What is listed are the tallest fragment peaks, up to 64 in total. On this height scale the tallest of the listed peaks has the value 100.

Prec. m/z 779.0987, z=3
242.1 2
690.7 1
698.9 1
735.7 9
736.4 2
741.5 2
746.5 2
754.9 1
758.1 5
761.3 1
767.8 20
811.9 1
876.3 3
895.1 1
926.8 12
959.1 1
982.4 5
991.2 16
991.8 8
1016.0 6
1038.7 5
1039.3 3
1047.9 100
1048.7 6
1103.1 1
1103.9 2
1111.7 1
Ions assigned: 242.1 (b2+), 735.7 (y18-H2O+++ or y18-NH3+++), 741.5 (y18+++), 876.3 (y14++), 926.8 (y15++), 991.2 (y16++), 1038.7 (y17-H2O++), 1047.9 (y17++)
Leading candidate: LQLETEIEALKE[Methyl]ELLFM[Oxidation]KK
Est. probability: 0.15
Runners-up: LQLETEIEALKEE[Methyl]LLFM[Oxidation]KK, 0.15; LQLETEIE[Methyl]ALKEELLFM[Oxidation]KK, 0.05
Same sequence; the site is what is uncertain.
Neutral mass: 2334.274 Da

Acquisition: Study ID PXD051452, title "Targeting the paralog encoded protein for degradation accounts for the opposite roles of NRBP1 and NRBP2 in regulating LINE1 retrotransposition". The sample material stems from Homo sapiens. Sample details: strain: MCF-7; material: cells; extract: immunoprecipitate, in-gel trypsin digest. Cleaved with trypsin. Fragment masses are of low resolution, good to about 0.5 m/z.